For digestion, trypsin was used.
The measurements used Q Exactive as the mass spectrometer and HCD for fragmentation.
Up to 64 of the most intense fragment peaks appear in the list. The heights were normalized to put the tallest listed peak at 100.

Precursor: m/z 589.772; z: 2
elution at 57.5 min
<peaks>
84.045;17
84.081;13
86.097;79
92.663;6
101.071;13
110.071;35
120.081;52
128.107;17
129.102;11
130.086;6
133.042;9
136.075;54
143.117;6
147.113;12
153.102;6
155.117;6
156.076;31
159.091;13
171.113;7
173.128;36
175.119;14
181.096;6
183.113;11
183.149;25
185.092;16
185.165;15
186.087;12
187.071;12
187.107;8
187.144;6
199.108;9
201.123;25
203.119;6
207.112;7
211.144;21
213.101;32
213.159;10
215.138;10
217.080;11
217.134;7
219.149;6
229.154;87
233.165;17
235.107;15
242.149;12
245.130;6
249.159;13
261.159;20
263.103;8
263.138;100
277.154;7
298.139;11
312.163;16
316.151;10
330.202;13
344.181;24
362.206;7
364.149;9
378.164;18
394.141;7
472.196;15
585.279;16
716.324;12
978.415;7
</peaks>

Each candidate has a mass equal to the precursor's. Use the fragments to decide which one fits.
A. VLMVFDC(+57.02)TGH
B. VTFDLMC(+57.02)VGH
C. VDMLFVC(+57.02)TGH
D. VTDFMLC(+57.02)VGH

D, VTDFMLC(+57.02)VGH. The counts of b and y ions that match are 3 for A, 7 for B, 2 for C and 9 for D.

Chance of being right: 99%
Annotated peaks: 86.10 (imm L/I); 120.08 (imm F); 173.13 (a2); 110.07 (imm H); 213.10 (y2); 156.08 (y1); 201.12 (b2); 312.16 (y3); 585.28 (y5); 472.20 (y4); 716.32 (y6); 298.14 (b3-H2O); 183.11 (b2-H2O); 316.15 (b3); 133.04 (imm C(cam)); 364.15 (internal TDF); 394.14 (internal DFM); 978.42 (y8)